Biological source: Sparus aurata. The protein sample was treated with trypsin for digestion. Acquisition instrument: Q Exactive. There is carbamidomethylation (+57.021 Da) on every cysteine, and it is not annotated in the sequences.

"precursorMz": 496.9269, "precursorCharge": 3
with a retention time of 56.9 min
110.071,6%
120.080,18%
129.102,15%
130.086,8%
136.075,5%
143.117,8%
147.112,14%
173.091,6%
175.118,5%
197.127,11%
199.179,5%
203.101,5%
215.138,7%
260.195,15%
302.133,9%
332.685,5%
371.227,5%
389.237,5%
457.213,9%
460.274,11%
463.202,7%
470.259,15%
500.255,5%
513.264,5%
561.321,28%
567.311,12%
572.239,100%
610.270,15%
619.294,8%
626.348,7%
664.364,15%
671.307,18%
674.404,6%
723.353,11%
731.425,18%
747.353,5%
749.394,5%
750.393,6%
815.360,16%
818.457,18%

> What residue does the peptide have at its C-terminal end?
Lysine, i.e. K.

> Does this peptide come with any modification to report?
Negative.

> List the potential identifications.
RNGEDVSGLTAELK [0.99]

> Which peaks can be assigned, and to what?
572.239 = b5, 561.321 = y5, 731.425 = y7, 818.457 = y8, 671.307 = b6, 815.360 = b8, 129.102 = y1-H2O, 260.195 = y2, 147.112 = y1, 460.274 = y4, 197.127 = int. LT-H2O, 457.213 = b4, 302.133 = int. DVS, 130.086 = y1-NH3, 215.138 = int. LT, 674.404 = y6, 173.091 = int. TA, 371.227 = y3-H2O, 389.237 = y3

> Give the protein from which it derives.
Glutathione S-transferase omega (GSTO1, A0A671WJM6), residues 133 to 146.

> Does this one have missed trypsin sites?
Cleavage was missed after R1, for a total of 1.